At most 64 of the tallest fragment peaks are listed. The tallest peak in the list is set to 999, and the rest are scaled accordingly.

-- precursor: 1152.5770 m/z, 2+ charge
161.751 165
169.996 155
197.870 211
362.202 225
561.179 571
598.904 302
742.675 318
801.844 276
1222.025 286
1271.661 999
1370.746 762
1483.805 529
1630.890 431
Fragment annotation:
362.202,y3 +SQK
1271.661,y11
1370.746,y12 +V
1483.805,y13 +I
1630.890,y14 +F
561.179,b6
ID: DGDSGEIFIVQARPETVQSQK (confidence 90%)
Calculated monoisotopic mass: 2303.1394 Da
Precursor mass error: +0.0 ppm
Backbone bonds with an ion: 6 of 20
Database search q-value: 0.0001
Precursor neutral mass: 2303.139 Da
Stretches of unproven order: D1-E6, Q11-Q18, S19-K21

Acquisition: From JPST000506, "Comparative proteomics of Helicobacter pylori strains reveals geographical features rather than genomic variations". Sample details: organism: Helicobacter pylori. Digestion enzyme: trypsin.